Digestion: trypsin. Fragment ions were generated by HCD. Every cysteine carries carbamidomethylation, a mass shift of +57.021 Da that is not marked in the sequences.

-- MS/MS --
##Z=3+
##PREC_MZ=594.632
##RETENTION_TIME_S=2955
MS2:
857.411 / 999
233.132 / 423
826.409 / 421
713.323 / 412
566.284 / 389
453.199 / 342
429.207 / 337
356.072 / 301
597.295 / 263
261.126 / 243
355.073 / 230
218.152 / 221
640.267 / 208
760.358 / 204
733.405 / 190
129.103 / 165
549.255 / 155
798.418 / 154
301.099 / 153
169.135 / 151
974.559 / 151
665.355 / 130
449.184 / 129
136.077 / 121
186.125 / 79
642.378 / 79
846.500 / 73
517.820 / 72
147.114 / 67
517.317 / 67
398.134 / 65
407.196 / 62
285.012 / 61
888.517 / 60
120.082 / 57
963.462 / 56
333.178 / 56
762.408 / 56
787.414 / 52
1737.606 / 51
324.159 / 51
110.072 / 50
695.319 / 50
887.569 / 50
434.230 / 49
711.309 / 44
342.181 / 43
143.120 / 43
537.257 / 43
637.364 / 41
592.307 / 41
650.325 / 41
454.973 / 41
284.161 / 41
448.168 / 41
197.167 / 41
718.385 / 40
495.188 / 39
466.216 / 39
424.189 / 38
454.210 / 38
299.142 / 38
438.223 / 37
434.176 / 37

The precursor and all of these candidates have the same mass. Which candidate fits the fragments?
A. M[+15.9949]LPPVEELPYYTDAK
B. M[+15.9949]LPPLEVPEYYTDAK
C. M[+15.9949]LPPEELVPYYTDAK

Final answer: C, M[+15.9949]LPPEELVPYYTDAK. In terms of matched b and y ions, the counts are 9 for A, 7 for B and 11 for C.

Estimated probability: 99%
Peak identities: y1-H2O+ = 129.103; imm Y = 136.077; y1+ = 147.114; y2+ = 218.152; a2+ = 233.132; b2+ = 261.126; internal PPE = 324.159; y3+ = 333.178; internal PYY = 424.189; y7++ = 429.207; y4+ = 434.230; internal PPEE = 453.199; internal PPEEL = 566.284; y5+ = 597.295; internal PYYTD = 640.267; internal PPEELV = 665.355; b6-H2O+ = 695.319; internal PYYTDA = 711.309; b6+ = 713.323; y6+ = 760.358; b7-CH4SO+ = 762.408; a7+ = 798.418; b7+ = 826.409; y7+ = 857.411